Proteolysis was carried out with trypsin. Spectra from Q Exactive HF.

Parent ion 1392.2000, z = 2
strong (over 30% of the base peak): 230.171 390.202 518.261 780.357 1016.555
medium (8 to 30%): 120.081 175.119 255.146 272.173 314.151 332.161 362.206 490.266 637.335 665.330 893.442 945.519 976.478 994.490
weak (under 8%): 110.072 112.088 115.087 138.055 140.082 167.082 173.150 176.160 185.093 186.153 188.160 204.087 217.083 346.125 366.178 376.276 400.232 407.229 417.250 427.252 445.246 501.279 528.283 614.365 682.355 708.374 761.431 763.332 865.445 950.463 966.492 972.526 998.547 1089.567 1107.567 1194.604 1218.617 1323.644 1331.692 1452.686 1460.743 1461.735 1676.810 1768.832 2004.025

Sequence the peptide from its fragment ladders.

Precursor (2+) at m/z 1392.2000: neutral mass 2782.385 Da.

Take water plus a proton (19.018) as the start and read the y series from the C-terminus:
y1 175.119: +156.101 = R
y2 272.173: +97.054 = P
y3 400.232: +128.059 = Q
y4 501.279: +101.047 = T
y5 614.365: +113.086 = L/I
y6 761.431: +147.066 = F
y8 945.519: +184.088 = possibly P + S
y9 1016.555: +71.036 = A
y11 1218.617: +202.062 = possibly A + M, or D + S
y12 1331.692: +113.075 = L/I
y13 1460.743: +129.051 = E
y15 1676.810: +216.067 = possibly D + T, or E + S
y? 2004.025: +327.215 = an unassigned stretch
MH+ - last y ion: 779.37 = an unassigned stretch

Stepping through the b ions from the N-terminus, beginning from a proton (1.007):
b1 390.202: +389.195 = C(+57.02) with the terminal +229.16
b2 518.261: +128.059 = Q
b3 665.330: +147.069 = F
b4 780.357: +115.027 = D
b5 893.442: +113.085 = L/I
b6 994.490: +101.048 = T
b7 1107.567: +113.077 = L/I
b8 1194.604: +87.037 = S
b9 1323.644: +129.040 = E
b10 1452.686: +129.042 = E

Putting the steps together: (tmt)-C(cam)QFDLTLSEEL{202.062}A{184.088}FLTQPR. This is not a full sequence. Each L may be isoleucine.

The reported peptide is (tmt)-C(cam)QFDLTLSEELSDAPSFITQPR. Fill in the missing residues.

202.062 Da is SD, whose residues add up to 202.059.
184.088 Da is PS, whose residues add up to 184.085.
The peptide's calculated mass is 2782.369 Da.

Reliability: 99%
Fragment matches:
- imm R-NH3, 112.088
- imm F, 120.081
- internal PS-H2O, 167.082
- y(1), 175.119
- internal PS, 185.093
- internal SE, 217.083
- tag ion, 230.171
- y(2)-NH3, 255.146
- y(2), 272.173
- internal PSF-H2O, 314.151
- internal PSF, 332.161
- internal SEE, 346.125
- a(1), 362.206
- b(1), 390.202
- y(3), 400.232
- internal PSFI, 445.246
- a(2), 490.266
- y(4), 501.279
- b(2), 518.261
- y(5), 614.365
- a(3), 637.335
- b(3), 665.330
- y(6), 761.431
- b(4)-NH3, 763.332
- b(4), 780.357
- a(5), 865.445
- b(5), 893.442
- y(8), 945.519
- a(6), 966.492
- b(6)-H2O, 976.478
- b(6), 994.490
- y(9)-H2O, 998.547
- y(9), 1016.555
- b(7)-H2O, 1089.567
- b(7), 1107.567
- b(8), 1194.604
- y(11), 1218.617
- b(9), 1323.644
- y(12), 1331.692
- b(10), 1452.686
- y(13), 1460.743
- y(13) M+1, 1461.735
- y(15), 1676.810
- y(18), 2004.025